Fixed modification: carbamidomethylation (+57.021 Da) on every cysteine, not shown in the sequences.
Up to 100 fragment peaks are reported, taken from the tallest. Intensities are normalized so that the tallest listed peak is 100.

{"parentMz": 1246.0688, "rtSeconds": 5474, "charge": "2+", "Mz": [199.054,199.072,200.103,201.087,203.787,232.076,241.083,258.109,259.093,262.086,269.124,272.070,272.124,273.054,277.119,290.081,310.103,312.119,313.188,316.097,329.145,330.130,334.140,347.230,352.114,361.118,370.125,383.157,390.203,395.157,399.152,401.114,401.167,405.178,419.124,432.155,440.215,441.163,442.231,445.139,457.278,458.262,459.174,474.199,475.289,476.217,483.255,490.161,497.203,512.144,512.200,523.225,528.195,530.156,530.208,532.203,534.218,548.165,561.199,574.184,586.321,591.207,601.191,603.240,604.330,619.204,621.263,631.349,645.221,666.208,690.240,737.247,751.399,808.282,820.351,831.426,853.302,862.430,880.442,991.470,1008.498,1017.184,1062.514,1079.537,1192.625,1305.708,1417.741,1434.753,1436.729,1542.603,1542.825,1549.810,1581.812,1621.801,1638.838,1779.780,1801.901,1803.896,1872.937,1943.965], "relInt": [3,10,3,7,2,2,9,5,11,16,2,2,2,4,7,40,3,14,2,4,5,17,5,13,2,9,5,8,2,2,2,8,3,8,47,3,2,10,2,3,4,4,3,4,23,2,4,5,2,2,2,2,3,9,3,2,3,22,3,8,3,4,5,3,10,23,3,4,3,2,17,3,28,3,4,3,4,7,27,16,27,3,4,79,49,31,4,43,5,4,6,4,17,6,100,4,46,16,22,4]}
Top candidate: CEEEAAYGFELLAQEFEQSIK
P(correct): 0.99
Close rivals: n/a
Modifications: only the fixed ones
Monoisotopic mass: 2490.1261 Da
Precursor mass error: -1.2 ppm
Share of listed intensity explained: 82%
Bonds covered: 17 of 20
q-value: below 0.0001
Measured neutral mass: 2490.123 Da
Residues whose order the peaks leave open: C1-E2, S19-K21
Explained peaks: 1638.838 y14, 1079.537 y9, 1192.625 y10, 419.124 b3, 1801.901 y15, 1434.753 y12, 290.081 b2, 1305.708 y11, 751.399 y6, 880.442 y7, 1008.498 y8, 475.289 y4, 619.204 b5, 548.165 b4, 1872.937 y16, 690.240 b6, 330.130 int(EEA), 1581.812 y13, 262.086 a2, 991.470 y8-NH3, 312.119 int(EEA-H2O), 347.230 y3, 259.093 int(EE), 604.330 y5, 530.156 b4-H2O, 241.083 int(EE-H2O), 405.178 int(QEF), 401.114 b3-H2O, 277.119 int(FE), 201.087 int(EA), 862.430 y7-H2O, 1621.801 y14-NH3, 258.109 int(QE), 329.145 int(AQE), 601.191 b5-H2O, 334.140 int(GFE), 458.262 y4-NH3, 853.302 b7, 1062.514 y9-NH3, 1943.965 y17, 457.278 y4-H2O, 591.207 a5, 401.167 int(EEAA), 586.321 y5-H2O, 534.218 int(QEFE), 200.103 int(AQ), 459.174 int(EEEA), 497.203 int(YGFE), 476.217 int(AQEF), 442.231 int(LAQE), 272.124 int(EAA), 272.070 b2-H2O, 313.188 int(LAQ), 390.203 int(FEL)

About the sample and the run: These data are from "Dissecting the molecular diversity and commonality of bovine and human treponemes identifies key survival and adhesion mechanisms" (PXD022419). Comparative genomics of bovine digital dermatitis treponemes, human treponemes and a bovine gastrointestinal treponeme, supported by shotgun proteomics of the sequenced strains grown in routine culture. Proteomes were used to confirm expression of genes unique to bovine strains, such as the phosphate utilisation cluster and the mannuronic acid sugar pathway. Experimental condition: organism: Treponema phagedenis; material: cell pellet. Enzyme: trypsin. The instrument used was Q Exactive.